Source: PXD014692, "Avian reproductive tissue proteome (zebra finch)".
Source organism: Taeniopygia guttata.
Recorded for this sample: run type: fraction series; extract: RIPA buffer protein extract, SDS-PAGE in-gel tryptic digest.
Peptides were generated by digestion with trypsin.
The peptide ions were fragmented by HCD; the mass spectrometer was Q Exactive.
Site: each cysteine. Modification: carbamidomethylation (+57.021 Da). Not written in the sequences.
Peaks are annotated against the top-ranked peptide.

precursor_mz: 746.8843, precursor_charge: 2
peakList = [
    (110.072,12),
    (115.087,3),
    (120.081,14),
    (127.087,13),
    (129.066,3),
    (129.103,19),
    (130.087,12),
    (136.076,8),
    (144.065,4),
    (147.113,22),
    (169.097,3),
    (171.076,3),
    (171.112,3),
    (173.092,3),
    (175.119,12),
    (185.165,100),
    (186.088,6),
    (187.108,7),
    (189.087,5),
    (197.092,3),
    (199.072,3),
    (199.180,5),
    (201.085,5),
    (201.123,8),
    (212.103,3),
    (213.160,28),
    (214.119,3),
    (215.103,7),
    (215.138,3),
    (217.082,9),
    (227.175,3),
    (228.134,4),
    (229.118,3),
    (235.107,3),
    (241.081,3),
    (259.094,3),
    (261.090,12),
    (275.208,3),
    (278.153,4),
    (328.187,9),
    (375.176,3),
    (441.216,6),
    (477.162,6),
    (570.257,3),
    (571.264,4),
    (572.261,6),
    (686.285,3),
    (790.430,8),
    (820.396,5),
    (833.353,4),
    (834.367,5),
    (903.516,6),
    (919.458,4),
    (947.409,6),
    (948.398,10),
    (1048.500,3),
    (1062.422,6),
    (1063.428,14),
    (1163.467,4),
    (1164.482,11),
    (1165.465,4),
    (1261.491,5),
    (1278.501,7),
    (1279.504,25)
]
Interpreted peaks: y1-H2O 129.103; y1-NH3 130.087; y1 147.113; b2-CH4SO 197.092; b2 261.090; y2 275.208; b4 477.162; y7 790.430; y8 903.516
Proposed sequence: (ac)-AM(ox)TDLLSAEDIKK
Estimated probability: 90%
Modified residues: acetylation on the N-terminus and oxidation on M2
Elemental formula: C63H109N15O24S
Measured neutral mass: 1491.754 Da
Stretches of unproven order: A1-M2, T3-D4, S7-I11